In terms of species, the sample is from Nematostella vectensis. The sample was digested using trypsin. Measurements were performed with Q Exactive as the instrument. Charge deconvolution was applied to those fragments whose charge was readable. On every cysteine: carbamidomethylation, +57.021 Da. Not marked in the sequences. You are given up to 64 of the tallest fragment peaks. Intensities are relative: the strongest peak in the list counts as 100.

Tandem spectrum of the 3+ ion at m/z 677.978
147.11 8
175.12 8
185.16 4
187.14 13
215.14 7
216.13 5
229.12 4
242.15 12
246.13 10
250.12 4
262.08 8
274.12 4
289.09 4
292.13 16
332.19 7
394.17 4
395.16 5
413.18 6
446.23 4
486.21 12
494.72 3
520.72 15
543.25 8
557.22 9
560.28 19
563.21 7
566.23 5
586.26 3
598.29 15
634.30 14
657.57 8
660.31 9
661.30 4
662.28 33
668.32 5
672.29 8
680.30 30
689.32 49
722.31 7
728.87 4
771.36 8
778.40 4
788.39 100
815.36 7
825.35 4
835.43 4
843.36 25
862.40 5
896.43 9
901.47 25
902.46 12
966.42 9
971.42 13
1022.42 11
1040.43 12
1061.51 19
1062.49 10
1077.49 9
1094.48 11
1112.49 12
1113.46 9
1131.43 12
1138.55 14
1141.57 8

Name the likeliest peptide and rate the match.
1. EQHEGVYQCIVENNQGK: secure, 99%

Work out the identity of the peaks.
{"y1": 147.11, "y3": 332.19, "y4": 446.23, "y5": 560.28, "y6": 689.32, "y7": 788.39, "y8": 901.47, "y9": 1061.51, "b3": 395.16, "b6": 680.30, "b7": 843.36, "b8": 971.42, "b8++": 486.21, "b9": 1131.43, "b9++": 566.23, "y5-NH3": 543.25, "y6-NH3": 672.29, "y7-NH3": 771.36, "b5-H2O": 563.21, "b6-H2O": 662.28, "b7-H2O": 825.35, "b7-H2O++": 413.18, "b9-H2O++": 557.22, "int(VE)": 229.12, "int(CI-CO)": 246.13, "int(CI)": 274.12, "int(QC)": 289.09, "int(YQ)": 292.13}

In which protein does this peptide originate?
Neuroglian (NEMVEDRAFT_v1g240518, A7RT95), residues 383 to 399.

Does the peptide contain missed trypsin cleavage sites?
Missed sites: 0.

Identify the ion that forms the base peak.
The m/z 788.39 peak is y7, meaning the last 7 residues (VENNQGK), charge 1+.